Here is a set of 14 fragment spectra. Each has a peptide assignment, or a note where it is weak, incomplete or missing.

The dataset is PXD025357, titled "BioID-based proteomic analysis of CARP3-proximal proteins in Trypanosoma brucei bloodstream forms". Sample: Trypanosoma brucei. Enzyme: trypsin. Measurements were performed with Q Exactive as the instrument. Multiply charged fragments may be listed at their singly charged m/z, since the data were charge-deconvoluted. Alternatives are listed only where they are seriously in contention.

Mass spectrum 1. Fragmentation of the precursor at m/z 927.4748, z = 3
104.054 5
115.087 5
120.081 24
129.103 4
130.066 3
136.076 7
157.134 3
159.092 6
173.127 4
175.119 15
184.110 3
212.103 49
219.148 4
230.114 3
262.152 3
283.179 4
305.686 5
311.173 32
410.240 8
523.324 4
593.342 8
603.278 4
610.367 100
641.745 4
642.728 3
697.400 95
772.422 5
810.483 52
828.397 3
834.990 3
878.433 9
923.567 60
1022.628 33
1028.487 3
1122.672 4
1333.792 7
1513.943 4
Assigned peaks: 175.119 -> y1 | 610.367 -> y6 | 305.686 -> y6^2+ | 697.400 -> y7 | 810.483 -> y8 | 923.567 -> y9 | 1022.628 -> y10 | 593.342 -> y6-NH3 | 219.148 -> a2 | 184.110 -> PN-CO internal | 212.103 -> PN internal | 311.173 -> PNV internal | 410.240 -> PNVV internal | 523.324 -> PNVVL internal | 104.054 -> M immonium | 120.081 -> F immonium | 136.076 -> Y immonium
Candidates, best first:
1. VFTDAMC(+57.02)YLNTMPNVVLLSPPLGAR as its M+1 isotope 0.75
2. VFTDAMC(+57.02)YLNTMPN(+0.98)VVLLSPPLGAR 0.15
Either deamidation, or the instrument picked a heavier isotope.

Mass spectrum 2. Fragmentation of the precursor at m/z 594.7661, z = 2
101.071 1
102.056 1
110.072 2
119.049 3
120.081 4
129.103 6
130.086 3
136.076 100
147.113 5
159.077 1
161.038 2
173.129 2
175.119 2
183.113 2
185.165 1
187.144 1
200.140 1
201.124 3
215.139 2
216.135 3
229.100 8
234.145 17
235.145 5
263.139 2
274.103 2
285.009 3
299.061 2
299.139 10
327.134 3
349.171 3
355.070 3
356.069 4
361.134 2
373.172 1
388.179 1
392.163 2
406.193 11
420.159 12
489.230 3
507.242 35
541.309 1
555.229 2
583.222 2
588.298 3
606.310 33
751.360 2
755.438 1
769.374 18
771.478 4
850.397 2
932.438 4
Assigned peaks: 147.113 -> y1 | 234.145 -> y2 | 349.171 -> y3 | 406.193 -> y4 | 507.242 -> y5 | 606.310 -> y6 | 769.374 -> y7 | 932.438 -> y8 | 420.159 -> b3 | 583.222 -> b4 | 129.103 -> y1-H2O | 130.086 -> y1-NH3 | 216.135 -> y2-H2O | 388.179 -> y4-H2O | 489.230 -> y5-H2O | 588.298 -> y6-H2O | 751.360 -> y7-H2O | 229.100 -> a2 | 392.163 -> a3 | 555.229 -> a4 | 159.077 -> TG internal | 173.129 -> VT-CO internal | 183.113 -> VT-H2O internal | 201.124 -> VT internal | 235.145 -> YV-CO internal | 263.139 -> YV internal | 274.103 -> TGD internal | 299.139 -> YY-CO internal | 327.134 -> YY internal | 361.134 -> TGDS internal | 373.172 -> VTGD internal | 136.076 -> Y immonium
Candidates, best first:
1. C(+39.99)IYYVTGDSK 0.75

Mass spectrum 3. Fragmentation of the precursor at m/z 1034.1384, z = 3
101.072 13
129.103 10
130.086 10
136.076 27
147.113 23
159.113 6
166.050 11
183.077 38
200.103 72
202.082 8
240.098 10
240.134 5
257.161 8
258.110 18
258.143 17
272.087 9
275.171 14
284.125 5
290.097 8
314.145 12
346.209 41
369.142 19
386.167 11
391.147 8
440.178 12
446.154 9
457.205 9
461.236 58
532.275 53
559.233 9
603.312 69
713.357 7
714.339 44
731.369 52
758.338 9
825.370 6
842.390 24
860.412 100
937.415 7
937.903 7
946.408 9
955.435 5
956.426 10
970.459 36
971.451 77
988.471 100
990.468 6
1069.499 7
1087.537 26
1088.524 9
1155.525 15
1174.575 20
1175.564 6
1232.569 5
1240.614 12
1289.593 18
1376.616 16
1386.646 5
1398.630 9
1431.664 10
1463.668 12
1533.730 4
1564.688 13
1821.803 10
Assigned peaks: no ion series assigned
Candidates, best first: not identified

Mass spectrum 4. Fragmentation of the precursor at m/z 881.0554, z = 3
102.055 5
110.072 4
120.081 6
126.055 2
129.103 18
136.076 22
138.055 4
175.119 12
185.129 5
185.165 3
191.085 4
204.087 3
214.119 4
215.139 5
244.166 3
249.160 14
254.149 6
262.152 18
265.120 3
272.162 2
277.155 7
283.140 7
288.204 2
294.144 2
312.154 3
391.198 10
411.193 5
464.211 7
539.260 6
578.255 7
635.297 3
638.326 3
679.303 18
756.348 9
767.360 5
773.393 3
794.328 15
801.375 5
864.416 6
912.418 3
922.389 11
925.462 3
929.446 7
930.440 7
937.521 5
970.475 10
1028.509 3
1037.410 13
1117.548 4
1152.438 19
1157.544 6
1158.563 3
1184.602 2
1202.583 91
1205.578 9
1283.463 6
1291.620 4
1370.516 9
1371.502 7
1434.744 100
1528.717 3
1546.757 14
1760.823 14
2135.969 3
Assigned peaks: 175.119 -> y1 | 262.152 -> y2 | 464.211 -> y4 | 578.255 -> y5 | 679.303 -> y6 | 794.328 -> y7 | 922.389 -> y8 | 1037.410 -> y9 | 1152.438 -> y10 | 1283.463 -> y11 | 1370.516 -> y12 | 277.155 -> b2 | 391.198 -> b3 | 929.446 -> b8 | 1028.509 -> b9 | 1157.544 -> b10 | 912.418 -> b8-NH3 | 249.160 -> a2 | 283.140 -> NPA internal | 539.260 -> PANQQ internal | 638.326 -> PANQQV internal | 102.055 -> E immonium | 136.076 -> Y immonium
Candidates, best first:
1. YINPANQQVEISMDDQDTNSDSR as its M+1 isotope 0.99
Backbone bonds with an ion: 16 of 22 | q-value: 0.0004

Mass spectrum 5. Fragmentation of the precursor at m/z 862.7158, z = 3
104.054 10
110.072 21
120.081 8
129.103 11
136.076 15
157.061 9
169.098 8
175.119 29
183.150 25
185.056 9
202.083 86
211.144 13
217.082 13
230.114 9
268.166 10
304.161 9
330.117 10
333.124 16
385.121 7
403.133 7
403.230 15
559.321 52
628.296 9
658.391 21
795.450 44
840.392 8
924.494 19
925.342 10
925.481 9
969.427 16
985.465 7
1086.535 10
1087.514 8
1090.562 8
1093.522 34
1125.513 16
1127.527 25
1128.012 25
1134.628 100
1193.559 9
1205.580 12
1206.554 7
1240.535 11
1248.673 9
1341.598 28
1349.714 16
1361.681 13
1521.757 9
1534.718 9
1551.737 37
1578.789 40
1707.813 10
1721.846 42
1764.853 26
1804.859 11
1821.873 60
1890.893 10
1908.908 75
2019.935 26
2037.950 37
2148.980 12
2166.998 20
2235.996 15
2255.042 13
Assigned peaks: 175.119 -> y1 | 304.161 -> y2 | 403.230 -> y3 | 559.321 -> y5 | 658.391 -> y6 | 795.450 -> y7 | 924.494 -> y8 | 1134.628 -> y10 | 1248.673 -> y11 | 1349.714 -> y12 | 1521.757 -> y14 | 1578.789 -> y15 | 1764.853 -> y17 | 1821.873 -> y18 | 1908.908 -> y19 | 2037.950 -> y20 | 2166.998 -> y21 | 1127.527 -> y22^2+ | 202.083 -> b2 | 333.124 -> b3 | 1804.859 -> y18-NH3 | 1890.893 -> y19-H2O | 2019.935 -> y20-H2O | 2148.980 -> y21-H2O | 2235.996 -> y22-H2O | 185.056 -> b2-NH3 | 403.133 -> b4-NH3 | 183.150 -> PL-CO internal | 211.144 -> PL internal | 217.082 -> SE internal | 104.054 -> M immonium | 110.072 -> H immonium
Candidates, best first:
1. SNMSEESGGEGGDTNPLEHVGVVER 0.99
Mass error: -1.7 ppm | Backbone bonds with an ion: 19 of 24 | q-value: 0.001

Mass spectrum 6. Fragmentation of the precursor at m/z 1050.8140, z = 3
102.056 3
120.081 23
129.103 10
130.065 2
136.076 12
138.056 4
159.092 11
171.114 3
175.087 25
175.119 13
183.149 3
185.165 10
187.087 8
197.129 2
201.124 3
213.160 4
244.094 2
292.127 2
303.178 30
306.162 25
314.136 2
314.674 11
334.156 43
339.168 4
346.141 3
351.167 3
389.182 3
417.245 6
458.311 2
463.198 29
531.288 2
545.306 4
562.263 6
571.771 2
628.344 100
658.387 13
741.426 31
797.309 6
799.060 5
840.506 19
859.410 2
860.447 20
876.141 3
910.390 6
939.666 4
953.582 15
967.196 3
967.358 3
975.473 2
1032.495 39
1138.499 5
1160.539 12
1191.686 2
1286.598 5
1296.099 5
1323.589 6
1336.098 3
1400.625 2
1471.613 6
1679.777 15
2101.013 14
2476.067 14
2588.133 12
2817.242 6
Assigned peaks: 175.119 -> y1 | 417.245 -> y3 | 545.306 -> y4 | 658.387 -> y5 | 860.447 -> y7 | 975.473 -> y8 | 1032.495 -> y9 | 1160.539 -> y10 | 1679.777 -> y15 | 2476.067 -> y22 | 2817.242 -> y25 | 334.156 -> b2 | 463.198 -> b3 | 562.263 -> b4 | 571.771 -> y10-H2O^2+ | 1286.598 -> y23-NH3^2+ | 1336.098 -> y24-NH3^2+ | 1400.625 -> y25-NH3^2+ | 859.410 -> b7-H2O | 2588.133 -> b23-H2O | 306.162 -> a2 | 185.165 -> VI-CO internal | 201.124 -> IS internal | 213.160 -> VI internal | 292.127 -> YQ internal | 314.136 -> DPT internal | 102.056 -> E immonium | 120.081 -> F immonium | 136.076 -> Y immonium | 159.092 -> W immonium
Candidates, best first:
1. FWEVISDEH(+57.02)GVDPTGTYQGDSDLQLER 0.60
2. FWEVISDE(+57.02)HGVDPTGTYQGDSDLQLER 0.05
Same sequence; the site is what is uncertain.

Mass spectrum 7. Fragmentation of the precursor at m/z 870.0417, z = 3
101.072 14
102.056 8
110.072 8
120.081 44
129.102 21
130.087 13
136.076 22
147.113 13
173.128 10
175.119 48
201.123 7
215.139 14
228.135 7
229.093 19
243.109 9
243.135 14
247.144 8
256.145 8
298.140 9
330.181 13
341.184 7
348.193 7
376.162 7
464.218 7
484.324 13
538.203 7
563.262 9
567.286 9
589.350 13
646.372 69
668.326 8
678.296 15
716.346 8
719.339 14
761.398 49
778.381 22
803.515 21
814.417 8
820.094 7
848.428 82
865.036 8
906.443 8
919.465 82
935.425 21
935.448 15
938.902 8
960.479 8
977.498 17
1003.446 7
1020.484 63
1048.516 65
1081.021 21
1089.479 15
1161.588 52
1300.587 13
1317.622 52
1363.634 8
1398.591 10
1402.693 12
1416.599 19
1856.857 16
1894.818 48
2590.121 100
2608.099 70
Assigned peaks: 175.119 -> y1 | 563.262 -> y4 | 935.425 -> y7 | 1894.818 -> y16 | 1089.479 -> y18^2+ | 1416.599 -> b12 | 938.902 -> y16-H2O^2+ | 1398.591 -> b12-H2O | 102.056 -> a1 | 101.072 -> Q immonium
Candidates, best first:
1. EATEPWPPELLDAADKEDQMER + a calcium ion in place of two protons (+37.947 Da) (site open) 0.40

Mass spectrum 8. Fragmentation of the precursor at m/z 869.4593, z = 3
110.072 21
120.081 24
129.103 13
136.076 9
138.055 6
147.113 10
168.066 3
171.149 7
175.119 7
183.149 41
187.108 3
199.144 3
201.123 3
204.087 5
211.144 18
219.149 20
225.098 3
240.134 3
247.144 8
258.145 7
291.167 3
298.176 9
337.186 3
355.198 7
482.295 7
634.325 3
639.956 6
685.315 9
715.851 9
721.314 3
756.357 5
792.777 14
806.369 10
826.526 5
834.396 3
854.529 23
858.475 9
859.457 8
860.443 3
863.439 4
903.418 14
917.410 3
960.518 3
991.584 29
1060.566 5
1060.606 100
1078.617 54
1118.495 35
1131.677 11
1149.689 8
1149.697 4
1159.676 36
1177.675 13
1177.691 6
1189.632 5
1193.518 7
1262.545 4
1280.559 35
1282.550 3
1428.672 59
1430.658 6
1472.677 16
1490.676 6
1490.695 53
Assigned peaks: 147.113 -> y1 | 291.167 -> y3 | 685.315 -> y7 | 756.357 -> y8 | 903.418 -> y9 | 1428.672 -> y15 | 247.144 -> b2 | 854.529 -> b8 | 991.584 -> b9 | 1078.617 -> b10 | 1177.691 -> b11 | 129.103 -> y1-H2O | 187.108 -> y2-NH3 | 1060.606 -> b10-H2O | 1159.676 -> b11-H2O | 219.149 -> a2 | 826.526 -> a8 | 1149.689 -> a11 | 863.439 -> precursor-NH3^3+ | 183.149 -> PI-CO internal | 211.144 -> PI internal | 225.098 -> HS internal | 355.198 -> SVPA internal | 110.072 -> H immonium | 120.081 -> F immonium | 136.076 -> Y immonium
Candidates, best first:
1. FVRPIGALHSVPAGNSVFASSGYSGK as its M+1 isotope 0.90
Backbone bonds with an ion: 10 of 25 | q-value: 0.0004

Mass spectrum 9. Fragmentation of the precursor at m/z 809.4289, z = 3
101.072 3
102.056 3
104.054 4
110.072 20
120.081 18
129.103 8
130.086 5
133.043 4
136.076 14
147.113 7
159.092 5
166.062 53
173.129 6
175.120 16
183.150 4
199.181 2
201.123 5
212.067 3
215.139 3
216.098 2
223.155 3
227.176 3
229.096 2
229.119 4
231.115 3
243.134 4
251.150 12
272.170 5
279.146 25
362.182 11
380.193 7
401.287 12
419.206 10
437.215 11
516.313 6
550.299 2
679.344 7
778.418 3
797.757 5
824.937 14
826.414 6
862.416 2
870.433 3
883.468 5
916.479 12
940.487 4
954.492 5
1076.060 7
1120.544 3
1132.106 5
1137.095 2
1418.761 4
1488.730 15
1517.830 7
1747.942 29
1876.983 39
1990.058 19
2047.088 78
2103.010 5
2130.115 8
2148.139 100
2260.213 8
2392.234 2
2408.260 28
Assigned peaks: 175.120 -> y1 | 401.287 -> y3 | 516.313 -> y4 | 1418.761 -> y13 | 1517.830 -> y14 | 824.937 -> y15^2+ | 1747.942 -> y16 | 1876.983 -> y17 | 1990.058 -> y18 | 2047.088 -> y19 | 2148.139 -> y20 | 166.062 -> b1 | 279.146 -> b2 | 380.193 -> b3 | 437.215 -> b4 | 550.299 -> b5 | 679.344 -> b6 | 778.418 -> b7 | 2130.115 -> y20-H2O | 362.182 -> b3-H2O | 419.206 -> b4-H2O | 251.150 -> a2 | 173.129 -> VT-CO internal | 199.181 -> IL-CO internal | 201.123 -> VT internal | 215.139 -> IT internal | 216.098 -> TGG internal | 227.176 -> IL internal | 229.119 -> EV internal | 231.115 -> VM internal | 243.134 -> LE internal | 102.056 -> E immonium | 104.054 -> M immonium | 110.072 -> H immonium
Candidates, best first:
1. (+27.99)-HITGLEVMVTTGGTTLRDDILR 0.85
Mass error: +0.6 ppm | Backbone bonds with an ion: 12 of 21 | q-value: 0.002

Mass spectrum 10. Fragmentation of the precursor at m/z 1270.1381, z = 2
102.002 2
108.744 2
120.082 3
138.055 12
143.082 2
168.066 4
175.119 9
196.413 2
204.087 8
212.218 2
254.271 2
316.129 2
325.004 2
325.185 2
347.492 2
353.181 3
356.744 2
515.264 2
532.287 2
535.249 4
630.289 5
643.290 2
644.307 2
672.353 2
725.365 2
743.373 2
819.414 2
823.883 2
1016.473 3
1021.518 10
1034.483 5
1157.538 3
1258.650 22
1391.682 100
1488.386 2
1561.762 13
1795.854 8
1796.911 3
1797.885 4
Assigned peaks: 175.119 -> y1 | 535.249 -> y5 | 1021.518 -> y9 | 1391.682 -> y13 | 1561.762 -> y15 | 1795.854 -> y17 | 630.289 -> b6 | 743.373 -> b7 | 1034.483 -> b10 | 725.365 -> b7-H2O | 1016.473 -> b10-H2O | 316.129 -> EW internal | 325.185 -> GIPG internal | 120.082 -> F immonium
Candidates, best first:
1. VGGTEWISFGIPGSEPLYLTSGDR as its M+1 isotope 0.90
Backbone bonds with an ion: 8 of 23 | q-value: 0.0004

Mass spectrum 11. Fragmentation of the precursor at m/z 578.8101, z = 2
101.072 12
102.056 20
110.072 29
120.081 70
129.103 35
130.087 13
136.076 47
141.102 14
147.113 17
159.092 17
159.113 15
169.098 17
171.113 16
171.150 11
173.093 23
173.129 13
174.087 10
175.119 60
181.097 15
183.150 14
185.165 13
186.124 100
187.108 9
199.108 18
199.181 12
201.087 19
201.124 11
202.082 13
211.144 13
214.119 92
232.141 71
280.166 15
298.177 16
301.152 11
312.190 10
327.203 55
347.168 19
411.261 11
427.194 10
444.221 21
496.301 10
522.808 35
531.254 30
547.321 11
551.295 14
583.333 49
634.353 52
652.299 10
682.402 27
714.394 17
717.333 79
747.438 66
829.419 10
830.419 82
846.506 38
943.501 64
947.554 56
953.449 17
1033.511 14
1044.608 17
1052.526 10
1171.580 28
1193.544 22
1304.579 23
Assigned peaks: 175.119 -> y1 | 232.141 -> y2 | 347.168 -> y3 | 444.221 -> y4 | 531.254 -> y5 | 717.333 -> y6 | 830.419 -> y7 | 943.501 -> y8 | 214.119 -> b2 | 327.203 -> b3 | 427.194 -> y4-NH3 | 186.124 -> a2 | 159.092 -> W immonium
Candidates, best first:
1. NVILWSPN(+0.98)GR 0.99
Mass error: +1.7 ppm | Backbone bonds with an ion: 8 of 9 | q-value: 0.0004

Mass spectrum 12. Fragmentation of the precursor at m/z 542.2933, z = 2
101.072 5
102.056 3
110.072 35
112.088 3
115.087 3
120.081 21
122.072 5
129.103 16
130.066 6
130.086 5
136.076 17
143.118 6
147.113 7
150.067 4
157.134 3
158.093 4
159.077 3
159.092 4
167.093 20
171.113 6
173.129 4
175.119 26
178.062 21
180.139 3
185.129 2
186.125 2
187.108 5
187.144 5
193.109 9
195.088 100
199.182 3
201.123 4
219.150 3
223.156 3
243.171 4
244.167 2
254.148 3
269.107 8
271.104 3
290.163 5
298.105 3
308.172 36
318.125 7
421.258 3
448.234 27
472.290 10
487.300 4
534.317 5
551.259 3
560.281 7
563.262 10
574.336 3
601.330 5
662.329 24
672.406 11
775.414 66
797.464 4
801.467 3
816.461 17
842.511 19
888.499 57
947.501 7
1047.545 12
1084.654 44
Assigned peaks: 175.119 -> y1 | 448.234 -> y3 | 563.262 -> y4 | 662.329 -> y5 | 775.414 -> y6 | 888.499 -> y7 | 195.088 -> b2 | 308.172 -> b3 | 421.258 -> b4 | 158.093 -> y1-NH3 | 318.125 -> y2-NH3 | 290.163 -> b3-H2O | 167.093 -> a2 | 110.072 -> H immonium | 112.088 -> R-NH3 immonium
Candidates, best first:
1. GHIIVDIC(+57.02)R as its M+1 isotope 0.99
Backbone bonds with an ion: 6 of 8 | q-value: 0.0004

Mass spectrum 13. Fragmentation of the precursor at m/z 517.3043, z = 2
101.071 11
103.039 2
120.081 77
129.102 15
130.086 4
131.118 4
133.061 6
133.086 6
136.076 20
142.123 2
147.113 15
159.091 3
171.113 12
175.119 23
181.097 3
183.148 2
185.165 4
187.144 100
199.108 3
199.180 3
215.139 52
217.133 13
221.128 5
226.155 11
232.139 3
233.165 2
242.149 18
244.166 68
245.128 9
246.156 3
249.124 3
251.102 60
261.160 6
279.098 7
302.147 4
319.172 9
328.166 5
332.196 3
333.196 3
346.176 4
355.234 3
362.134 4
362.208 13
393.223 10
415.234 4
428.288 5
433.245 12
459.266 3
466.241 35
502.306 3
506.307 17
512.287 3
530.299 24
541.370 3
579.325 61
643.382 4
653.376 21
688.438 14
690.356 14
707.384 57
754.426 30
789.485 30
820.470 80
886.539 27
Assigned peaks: 147.113 -> y1 | 244.166 -> y2 | 428.288 -> y4 | 541.370 -> y5 | 688.438 -> y6 | 789.485 -> y7 | 886.539 -> y8 | 245.128 -> b2 | 346.176 -> b3 | 129.102 -> y1-H2O | 130.086 -> y1-NH3 | 226.155 -> y2-H2O | 328.166 -> b3-H2O | 217.133 -> a2 | 332.196 -> FLA internal | 362.208 -> TFL internal | 433.245 -> TFLA internal | 530.299 -> PTFLA internal | 643.382 -> PTFLAI internal | 120.081 -> F immonium
Candidates, best first:
1. FPTFLAIPK 0.90
Mass error: -6.5 ppm | Backbone bonds with an ion: 7 of 8 | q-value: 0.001

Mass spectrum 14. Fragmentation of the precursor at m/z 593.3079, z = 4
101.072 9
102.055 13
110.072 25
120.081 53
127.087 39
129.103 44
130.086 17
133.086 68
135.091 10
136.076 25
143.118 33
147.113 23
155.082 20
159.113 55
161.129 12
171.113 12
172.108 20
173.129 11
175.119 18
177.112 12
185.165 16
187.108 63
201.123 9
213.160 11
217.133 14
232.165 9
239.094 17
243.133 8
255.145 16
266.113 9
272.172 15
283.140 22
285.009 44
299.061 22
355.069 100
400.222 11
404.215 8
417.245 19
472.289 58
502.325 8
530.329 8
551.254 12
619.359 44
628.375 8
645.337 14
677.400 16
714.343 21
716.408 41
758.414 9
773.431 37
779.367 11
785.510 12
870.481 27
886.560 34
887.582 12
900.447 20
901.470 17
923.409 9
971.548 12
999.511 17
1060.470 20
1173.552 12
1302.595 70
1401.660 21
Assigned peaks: no ion series assigned
Candidates, best first: unassigned